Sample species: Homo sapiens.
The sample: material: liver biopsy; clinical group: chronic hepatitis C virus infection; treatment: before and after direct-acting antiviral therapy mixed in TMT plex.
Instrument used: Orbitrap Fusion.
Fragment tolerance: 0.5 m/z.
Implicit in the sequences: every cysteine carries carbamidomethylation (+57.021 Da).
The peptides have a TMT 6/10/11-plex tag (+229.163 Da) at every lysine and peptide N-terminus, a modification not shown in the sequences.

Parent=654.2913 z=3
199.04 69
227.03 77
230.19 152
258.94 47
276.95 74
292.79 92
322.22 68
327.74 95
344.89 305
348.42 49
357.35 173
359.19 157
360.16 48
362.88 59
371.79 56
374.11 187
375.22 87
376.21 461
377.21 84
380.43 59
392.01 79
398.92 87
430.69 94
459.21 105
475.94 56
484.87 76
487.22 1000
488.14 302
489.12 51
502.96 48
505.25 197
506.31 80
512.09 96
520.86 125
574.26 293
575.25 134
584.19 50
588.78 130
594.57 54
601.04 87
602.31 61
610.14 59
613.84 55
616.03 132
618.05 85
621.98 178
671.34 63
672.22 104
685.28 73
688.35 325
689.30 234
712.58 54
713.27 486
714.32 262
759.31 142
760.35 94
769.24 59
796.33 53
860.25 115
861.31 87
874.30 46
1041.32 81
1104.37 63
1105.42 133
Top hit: EQPEM[Oxidation]EDANS[Phospho]EK
Match confidence: 99%
Chemical formula: C71[13C]8H128N17[15N]2O34PS
Monoisotopic mass: 1959.8538 Da
Precursor error: -0.9 ppm
Matched intensity: 62%
Organism: Homo sapiens
Identified fragments:
199.04 69 ?
227.03 77 ?
230.19 152 ?
258.94 47 ?
276.95 74 ?
292.79 92 b3^2+
322.22 68 ?
327.74 95 ?
344.89 305 y4-H3PO4^2+
348.42 49 ?
357.35 173 b4^2+
359.19 157 b1
360.16 48 b1 iso1
362.88 59 ?
371.79 56 ?
374.11 187 ?
375.22 87 ?
376.21 461 y1
377.21 84 y1 iso1
380.43 59 ?
392.01 79 ?
398.92 87 ?
430.69 94 ?
459.21 105 a2
475.94 56 ?
484.87 76 ?
487.22 1000 b2
488.14 302 b2 iso1
489.12 51 ?
502.96 48 ?
505.25 197 y2
506.31 80 y2 iso1
512.09 96 ?
520.86 125 ?
574.26 293 y3-H3PO4
575.25 134 y3-H3PO4 iso1
584.19 50 b3
588.78 130 ?
594.57 54 ?
601.04 87 ?
602.31 61 ?
610.14 59 ?
613.84 55 ?
616.03 132 ?
618.05 85 ?
621.98 178 p-H3PO4^3+
671.34 63 ?
672.22 104 y3
685.28 73 a4
688.35 325 y4-H3PO4
689.30 234 ?
712.58 54 ?
713.27 486 b4
714.32 262 b4 iso1
759.31 142 y5-H3PO4
760.35 94 ?
769.24 59 y4-NH3
796.33 53 ?
860.25 115 b5
861.31 87 ?
874.30 46 y6-H3PO4
1041.32 81 ?
1104.37 63 b7
1105.42 133 ?